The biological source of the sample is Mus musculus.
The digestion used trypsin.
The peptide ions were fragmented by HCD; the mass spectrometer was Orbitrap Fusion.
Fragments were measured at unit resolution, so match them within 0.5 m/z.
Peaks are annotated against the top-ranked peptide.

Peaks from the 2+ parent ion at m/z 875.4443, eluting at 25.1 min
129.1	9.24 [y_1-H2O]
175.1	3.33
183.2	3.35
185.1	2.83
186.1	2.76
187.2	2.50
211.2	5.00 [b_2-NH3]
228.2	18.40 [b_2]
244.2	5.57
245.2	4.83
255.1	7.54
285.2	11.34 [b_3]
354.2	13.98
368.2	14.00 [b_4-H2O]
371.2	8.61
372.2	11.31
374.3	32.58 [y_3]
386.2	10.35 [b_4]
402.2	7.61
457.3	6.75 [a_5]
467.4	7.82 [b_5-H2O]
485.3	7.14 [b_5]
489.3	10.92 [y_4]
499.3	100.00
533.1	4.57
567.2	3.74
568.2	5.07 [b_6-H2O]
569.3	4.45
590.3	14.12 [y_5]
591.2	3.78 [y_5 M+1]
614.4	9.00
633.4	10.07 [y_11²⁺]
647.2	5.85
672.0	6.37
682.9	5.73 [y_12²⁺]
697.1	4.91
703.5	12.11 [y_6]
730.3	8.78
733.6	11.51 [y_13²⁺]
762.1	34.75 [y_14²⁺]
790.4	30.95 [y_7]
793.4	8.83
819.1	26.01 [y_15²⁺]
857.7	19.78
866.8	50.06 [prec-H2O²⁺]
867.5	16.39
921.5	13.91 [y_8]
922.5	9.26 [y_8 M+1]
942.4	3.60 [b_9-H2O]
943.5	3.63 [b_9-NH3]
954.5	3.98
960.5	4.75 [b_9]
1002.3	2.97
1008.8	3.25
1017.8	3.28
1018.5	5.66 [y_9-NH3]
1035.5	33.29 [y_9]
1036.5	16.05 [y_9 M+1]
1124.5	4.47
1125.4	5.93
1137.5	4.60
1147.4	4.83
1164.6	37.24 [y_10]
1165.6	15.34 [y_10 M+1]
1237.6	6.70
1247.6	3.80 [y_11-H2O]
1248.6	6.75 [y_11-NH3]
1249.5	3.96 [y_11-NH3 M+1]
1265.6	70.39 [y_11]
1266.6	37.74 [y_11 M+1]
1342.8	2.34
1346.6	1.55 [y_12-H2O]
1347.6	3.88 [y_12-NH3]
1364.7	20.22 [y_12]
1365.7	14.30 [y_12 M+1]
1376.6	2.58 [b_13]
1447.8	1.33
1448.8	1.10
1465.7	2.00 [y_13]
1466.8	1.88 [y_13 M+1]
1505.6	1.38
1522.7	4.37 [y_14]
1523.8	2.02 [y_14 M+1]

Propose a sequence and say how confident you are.
1. INGTVTENMSLTDARK	99%